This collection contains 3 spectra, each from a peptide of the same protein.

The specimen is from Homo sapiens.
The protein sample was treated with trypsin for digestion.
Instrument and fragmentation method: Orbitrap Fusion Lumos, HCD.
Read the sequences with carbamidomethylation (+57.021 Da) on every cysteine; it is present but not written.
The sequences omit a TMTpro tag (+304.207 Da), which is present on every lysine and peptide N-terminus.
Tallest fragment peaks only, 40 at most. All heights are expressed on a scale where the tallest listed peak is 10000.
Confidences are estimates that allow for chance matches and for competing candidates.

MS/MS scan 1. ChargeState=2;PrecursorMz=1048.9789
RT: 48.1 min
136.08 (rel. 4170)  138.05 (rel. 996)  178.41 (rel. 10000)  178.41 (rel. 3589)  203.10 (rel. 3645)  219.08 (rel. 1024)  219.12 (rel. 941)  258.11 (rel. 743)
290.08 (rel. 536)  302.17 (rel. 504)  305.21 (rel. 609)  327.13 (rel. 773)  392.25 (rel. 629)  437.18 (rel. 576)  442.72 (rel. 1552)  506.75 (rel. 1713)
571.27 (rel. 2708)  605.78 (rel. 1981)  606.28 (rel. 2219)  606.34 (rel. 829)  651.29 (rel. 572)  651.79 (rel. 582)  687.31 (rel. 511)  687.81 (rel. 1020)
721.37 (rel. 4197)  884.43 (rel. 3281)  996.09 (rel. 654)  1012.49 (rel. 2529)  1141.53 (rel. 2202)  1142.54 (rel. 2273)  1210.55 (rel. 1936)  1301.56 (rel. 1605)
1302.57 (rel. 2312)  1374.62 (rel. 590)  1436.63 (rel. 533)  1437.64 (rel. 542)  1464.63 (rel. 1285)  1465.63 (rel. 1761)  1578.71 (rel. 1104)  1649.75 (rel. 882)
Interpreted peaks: 203.10 (y2 +PS), 302.17 (y3 +V), 392.25 (b1 +S), 606.34 (b3 +VD), 721.37 (b4 +D), 884.43 (b5 +Y), 1012.49 (b6 +Q), 1141.53 (b7 +E), 1301.56 (b8 +C), 1464.63 (b9 +Y), 1436.63 (a9), 437.18 (int(CYL)), 136.08 (imm(Y)), 305.21 (intact tag), 1142.54 (b7 iso1), 1302.57 (b8 iso1), 1437.64 (a9 iso1), 1465.63 (b9 iso1)
Proposed peptide: SVDDYQECYLAM[Oxidation]VPS
Estimated confidence: firm, 99%

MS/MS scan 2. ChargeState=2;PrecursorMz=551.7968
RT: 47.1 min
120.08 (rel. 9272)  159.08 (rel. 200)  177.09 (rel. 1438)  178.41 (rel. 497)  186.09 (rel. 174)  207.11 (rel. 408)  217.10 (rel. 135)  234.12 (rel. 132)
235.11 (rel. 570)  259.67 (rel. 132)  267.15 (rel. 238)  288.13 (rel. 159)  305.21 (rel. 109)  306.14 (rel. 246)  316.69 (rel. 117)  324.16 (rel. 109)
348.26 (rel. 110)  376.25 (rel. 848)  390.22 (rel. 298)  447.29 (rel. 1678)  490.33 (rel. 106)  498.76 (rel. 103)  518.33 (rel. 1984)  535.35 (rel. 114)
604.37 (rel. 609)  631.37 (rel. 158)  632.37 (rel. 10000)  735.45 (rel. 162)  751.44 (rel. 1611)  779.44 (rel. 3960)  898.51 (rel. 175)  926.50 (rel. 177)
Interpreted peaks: 177.09 (y2 +SA), 324.16 (y3 +F), 376.25 (b1 +A), 447.29 (b2 +A), 518.33 (b3 +A), 632.37 (b4 +N), 779.44 (b5 +F), 926.50 (b6 +F), 159.08 (y2-H2O), 306.14 (y3-H2O), 348.26 (a1), 490.33 (a3), 604.37 (a4), 751.44 (a5), 898.51 (a6), 186.09 (int(AN)), 207.11 (int(FS-CO)), 217.10 (int(FS-H2O)), 235.11 (int(FS)), 120.08 (imm(F)), 305.21 (intact tag)
Proposed peptide: AAANFFSA
Estimated confidence: firm, 99%

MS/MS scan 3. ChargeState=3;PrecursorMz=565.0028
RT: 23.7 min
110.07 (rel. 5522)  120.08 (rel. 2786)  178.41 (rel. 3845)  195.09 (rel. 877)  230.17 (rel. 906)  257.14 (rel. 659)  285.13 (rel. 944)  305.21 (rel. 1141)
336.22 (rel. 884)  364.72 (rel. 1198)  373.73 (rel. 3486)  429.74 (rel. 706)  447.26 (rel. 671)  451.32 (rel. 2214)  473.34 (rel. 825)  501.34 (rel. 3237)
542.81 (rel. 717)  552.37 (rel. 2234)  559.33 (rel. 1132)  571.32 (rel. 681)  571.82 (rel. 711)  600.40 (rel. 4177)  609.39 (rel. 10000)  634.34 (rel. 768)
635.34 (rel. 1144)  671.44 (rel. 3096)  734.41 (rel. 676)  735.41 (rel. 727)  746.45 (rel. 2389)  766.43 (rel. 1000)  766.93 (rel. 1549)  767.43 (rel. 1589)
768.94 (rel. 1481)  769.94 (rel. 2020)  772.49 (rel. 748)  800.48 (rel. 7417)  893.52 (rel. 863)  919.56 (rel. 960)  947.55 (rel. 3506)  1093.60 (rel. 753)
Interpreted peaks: 451.32 (y1 +K), 552.37 (y2 +T), 609.39 (y3 +G), 746.45 (y4 +H), 373.73 (y4++), 893.52 (y5 +F), 447.26 (y5++), 1093.60 (y7 +AE), 501.34 (b2 +PV), 600.40 (b3 +V), 671.44 (b4 +A), 800.48 (b5 +E), 947.55 (b6 +F), 542.81 (b7++ +H), 571.32 (b8++ +G), 364.72 (y4-H2O++), 473.34 (a2), 772.49 (a5), 919.56 (a6), 195.09 (int(HG)), 257.14 (int(FH-CO)), 285.13 (int(FH)), 110.07 (imm(H)), 120.08 (imm(F)), 305.21 (intact tag), 571.82 (b8++ iso1)
Proposed peptide: PVVAEFHGTK
Estimated confidence: firm, 99%

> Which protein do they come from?
Serotransferrin (TF, Q29443, Bos taurus).

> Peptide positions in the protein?
PVVAEFHGTK (97-106), AAANFFSA (167-174), SVDDYQECYLAMVPS (257-271).

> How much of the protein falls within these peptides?
Together they cover 33 out of 704 residues (5%).